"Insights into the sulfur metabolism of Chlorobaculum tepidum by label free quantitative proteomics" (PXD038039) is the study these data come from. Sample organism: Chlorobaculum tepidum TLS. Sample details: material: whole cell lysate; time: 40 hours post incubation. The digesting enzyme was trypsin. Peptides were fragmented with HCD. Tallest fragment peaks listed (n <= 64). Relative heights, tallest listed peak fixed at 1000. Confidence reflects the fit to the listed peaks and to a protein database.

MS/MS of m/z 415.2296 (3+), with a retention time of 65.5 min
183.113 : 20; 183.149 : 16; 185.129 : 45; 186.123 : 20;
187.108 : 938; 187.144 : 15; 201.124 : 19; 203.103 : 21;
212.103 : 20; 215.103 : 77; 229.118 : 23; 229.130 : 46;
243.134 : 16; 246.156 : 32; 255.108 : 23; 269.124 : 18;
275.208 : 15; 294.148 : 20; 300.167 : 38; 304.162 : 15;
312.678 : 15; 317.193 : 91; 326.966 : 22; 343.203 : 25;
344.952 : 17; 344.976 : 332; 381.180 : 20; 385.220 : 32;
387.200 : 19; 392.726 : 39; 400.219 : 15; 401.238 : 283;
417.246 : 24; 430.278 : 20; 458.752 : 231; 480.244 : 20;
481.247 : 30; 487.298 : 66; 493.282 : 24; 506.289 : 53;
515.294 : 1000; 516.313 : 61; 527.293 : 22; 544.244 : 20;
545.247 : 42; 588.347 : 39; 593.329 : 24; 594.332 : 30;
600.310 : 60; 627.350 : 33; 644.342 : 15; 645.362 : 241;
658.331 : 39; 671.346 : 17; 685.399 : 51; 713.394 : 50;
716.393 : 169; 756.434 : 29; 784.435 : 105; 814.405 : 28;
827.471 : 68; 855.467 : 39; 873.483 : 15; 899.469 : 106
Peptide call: DVIDRGTGIAAR, probability 0.99
PTMs: none
Backbone bonds with an ion: 9 of 11
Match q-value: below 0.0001
Protein: Penicillin-binding protein 1 (ponA, Q8KFZ4)
Species: Chlorobaculum tepidum
Interpreted peaks: y2 246.156; y3 317.193; y4 430.278; y5 487.298; y6 588.347; y7 645.362; y8^2 401.238; y9^2 458.752; y10^2 515.294; b2 215.103; b8 814.405; y2-NH3 229.130; y3-NH3 300.167; y8-NH3 784.435; y8-NH3^2 392.726; y9-NH3 899.469; y10-H2O^2 506.289; a2 187.108; int(IA) 185.129; int(ID-CO) 201.124; int(ID) 229.118; int(IDR) 385.220